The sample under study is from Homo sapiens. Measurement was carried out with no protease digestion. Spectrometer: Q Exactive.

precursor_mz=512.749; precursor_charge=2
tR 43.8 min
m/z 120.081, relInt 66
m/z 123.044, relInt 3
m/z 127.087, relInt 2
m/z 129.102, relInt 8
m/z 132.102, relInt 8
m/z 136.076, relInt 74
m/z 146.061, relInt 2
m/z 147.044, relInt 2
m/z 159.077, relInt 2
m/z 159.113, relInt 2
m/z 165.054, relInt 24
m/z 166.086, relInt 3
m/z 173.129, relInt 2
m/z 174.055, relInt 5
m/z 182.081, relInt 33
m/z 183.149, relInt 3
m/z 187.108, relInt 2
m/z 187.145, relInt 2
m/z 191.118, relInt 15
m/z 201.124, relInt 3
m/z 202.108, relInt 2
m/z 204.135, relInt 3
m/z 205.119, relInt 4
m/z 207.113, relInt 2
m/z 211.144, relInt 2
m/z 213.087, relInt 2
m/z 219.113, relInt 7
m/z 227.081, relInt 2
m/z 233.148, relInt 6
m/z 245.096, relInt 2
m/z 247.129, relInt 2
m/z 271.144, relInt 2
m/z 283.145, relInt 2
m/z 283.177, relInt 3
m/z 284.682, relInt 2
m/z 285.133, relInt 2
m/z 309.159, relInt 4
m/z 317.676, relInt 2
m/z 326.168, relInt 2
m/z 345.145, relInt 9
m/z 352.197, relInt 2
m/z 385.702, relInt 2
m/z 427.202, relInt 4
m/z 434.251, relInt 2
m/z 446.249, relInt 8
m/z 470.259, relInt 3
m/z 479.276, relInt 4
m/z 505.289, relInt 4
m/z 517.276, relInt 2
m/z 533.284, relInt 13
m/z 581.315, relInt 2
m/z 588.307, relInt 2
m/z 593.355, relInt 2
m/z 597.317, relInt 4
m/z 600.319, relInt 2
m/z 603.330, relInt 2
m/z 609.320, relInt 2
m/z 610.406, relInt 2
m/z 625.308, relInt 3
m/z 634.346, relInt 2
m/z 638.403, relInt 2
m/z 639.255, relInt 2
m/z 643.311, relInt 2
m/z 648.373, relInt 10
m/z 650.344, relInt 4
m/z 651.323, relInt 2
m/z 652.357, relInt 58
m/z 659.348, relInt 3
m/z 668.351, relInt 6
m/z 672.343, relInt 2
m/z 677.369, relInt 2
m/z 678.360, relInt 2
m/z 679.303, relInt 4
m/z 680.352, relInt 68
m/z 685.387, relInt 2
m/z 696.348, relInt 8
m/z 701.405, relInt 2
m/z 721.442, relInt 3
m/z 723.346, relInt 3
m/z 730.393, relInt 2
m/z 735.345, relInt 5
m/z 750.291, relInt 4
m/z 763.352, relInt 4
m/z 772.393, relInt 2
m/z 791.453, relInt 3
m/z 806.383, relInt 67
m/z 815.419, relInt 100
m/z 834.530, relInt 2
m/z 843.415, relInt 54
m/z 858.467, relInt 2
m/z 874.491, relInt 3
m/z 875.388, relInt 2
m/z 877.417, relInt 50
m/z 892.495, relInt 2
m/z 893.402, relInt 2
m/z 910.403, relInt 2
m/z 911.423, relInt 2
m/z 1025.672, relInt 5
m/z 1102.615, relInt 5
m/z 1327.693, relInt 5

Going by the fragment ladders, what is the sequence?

For the precursor at m/z 512.749 in charge state 2+, the neutral mass is 1023.483 Da.

y ladder from the C-terminus, baseline water + proton = 19.018:
y1 182.081: +163.063 = Y
y2 345.145: +163.064 = Y
y? 735.345: +390.200 = an open gap
y? 806.383: +71.038 = A
y? 877.417: +71.034 = A
MH+ exceeds the last y ion by 147.07, corresponding to F

b series read N-terminus first; origin at a proton (1.007):
b2 219.113: +218.106 = a gap that fits A + F (order open)
b4 446.249: +227.136 = a gap that fits A + R, or L/I + N, or Q + V (order open)
b5 533.284: +87.035 = S
b6 680.352: +147.068 = F
b7 843.415: +163.063 = Y
Remaining mass between the last b ion and MH+ - H2O: 163.07 = Y

Given the precursor mass, the b ion at 446.249 and the y ion at 735.345 break bonds that are 156.10 apart: R

Result: FAARSFYY, 1023.481 Da (calculated).

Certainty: almost certain
Ions assigned: 815.419 a7, 136.076 Y immonium, 680.352 b6, 806.383 y6, 120.081 F immonium, 652.357 a6, 843.415 b7, 877.417 y7, 182.081 y1, 191.118 a2, 533.284 b5, 345.145 y2, 446.249 b4, 219.113 b2, 735.345 y5, 505.289 a5